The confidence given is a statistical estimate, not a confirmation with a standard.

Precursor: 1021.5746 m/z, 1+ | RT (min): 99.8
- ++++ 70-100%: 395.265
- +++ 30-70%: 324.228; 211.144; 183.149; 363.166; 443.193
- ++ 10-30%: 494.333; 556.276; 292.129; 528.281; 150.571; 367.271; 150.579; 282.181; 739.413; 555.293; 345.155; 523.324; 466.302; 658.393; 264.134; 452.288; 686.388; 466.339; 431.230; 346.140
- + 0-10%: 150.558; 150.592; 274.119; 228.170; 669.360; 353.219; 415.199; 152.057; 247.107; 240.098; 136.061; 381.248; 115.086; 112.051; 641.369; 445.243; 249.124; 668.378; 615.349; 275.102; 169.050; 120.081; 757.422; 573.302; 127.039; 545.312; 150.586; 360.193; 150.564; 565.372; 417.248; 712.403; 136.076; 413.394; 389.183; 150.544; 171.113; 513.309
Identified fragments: 292.129 [b2]; 363.166 [b3]; 573.302 [b5]; 686.388 [b6]; 757.422 [b7]; 443.193 [b4-NH3]; 555.293 [b5-H2O]; 556.276 [b5-NH3]; 668.378 [b6-H2O]; 669.360 [b6-NH3]; 739.413 [b7-H2O]; 264.134 [a2]; 545.312 [a5]; 658.393 [a6]; 282.181 [internal APL]; 324.228 [internal PLL]; 395.265 [internal APLL]; 445.243 [internal YAPL]; 494.333 [internal PLLAV]; 120.081 [imm. F]; 136.076 [imm. Y]
Putative peptide: QYAPLLAVF (secure, 99%)
PTMs: none; Theoretical neutral mass: 1020.5644 Da; Mass error: +2.8 ppm; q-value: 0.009; Organism: Homo sapiens; Neutral mass: 1020.567 Da; Order taken from the database: Q1-Y2, P4-L5, V8-F9

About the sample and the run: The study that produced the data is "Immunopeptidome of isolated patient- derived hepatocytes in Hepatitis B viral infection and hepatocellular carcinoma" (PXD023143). Organism of origin: Homo sapiens. Sample conditions: extract: HLA-I bound peptides (immunoprecipitation). Protease digestion: not performed. Instrument used: Orbitrap Fusion Lumos. Fragmentation used: HCD.